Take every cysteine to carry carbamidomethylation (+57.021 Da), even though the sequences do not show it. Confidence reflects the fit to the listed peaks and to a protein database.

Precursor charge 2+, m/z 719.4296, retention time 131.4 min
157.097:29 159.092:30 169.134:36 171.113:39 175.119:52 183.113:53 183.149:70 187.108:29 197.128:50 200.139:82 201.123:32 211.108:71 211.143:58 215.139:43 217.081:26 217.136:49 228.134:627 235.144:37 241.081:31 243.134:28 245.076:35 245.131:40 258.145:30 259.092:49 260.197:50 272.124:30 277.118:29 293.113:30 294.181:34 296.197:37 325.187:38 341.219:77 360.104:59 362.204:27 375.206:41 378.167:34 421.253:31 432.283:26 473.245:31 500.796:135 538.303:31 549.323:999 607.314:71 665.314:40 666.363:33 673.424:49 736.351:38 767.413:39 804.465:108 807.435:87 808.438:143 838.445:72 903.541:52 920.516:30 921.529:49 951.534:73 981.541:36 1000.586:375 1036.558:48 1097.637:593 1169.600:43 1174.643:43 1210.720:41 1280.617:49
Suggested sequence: LNLPPVMLQTALK (high)
Modifications: none
Molecular formula: C66H116N16O17S
Bond coverage: 8 of 12
From protein: Twitching mobility protein (pilU, O67906)
Organism: Aquifex aeolicus
Order taken from the database: L1-N2, L8-Q9, T10-A11, L12-K13
Peak annotations:
260.197 y2
432.283 y4
673.424 y6
804.465 y7
903.541 y8
1000.586 y9
500.796 y9++
1097.637 y10
549.323 y10++
1210.720 y11
228.134 b2
341.219 b3
211.108 b2-NH3
200.139 a2
169.134 int. PV-CO
183.149 int. LP-CO
197.128 int. PV
211.143 int. LP
217.136 int. ML-CO
245.131 int. ML
294.181 int. PPV
325.187 int. NLP
538.303 int. PPVML
666.363 int. PPVMLQ
Likely interfering peptide: GVDEDISIADFVR/2 at m/z 718.36, with b2 157.097, y1 175.119, b3 272.124, y3 421.253, y7 807.435, y8 920.516

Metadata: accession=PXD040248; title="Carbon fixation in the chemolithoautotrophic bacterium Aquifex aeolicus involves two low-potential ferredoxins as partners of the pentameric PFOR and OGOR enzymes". The sample material stems from Aquifex aeolicus. The sample: strain: VF5; material: cells; medium: SME mineral medium with thiosulfate under H2/CO2; time: late exponential phase; extract: total protein extract (5% SDS), S-Trap digestion. Enzyme used for proteolysis: trypsin. Measured on Q Exactive (HCD).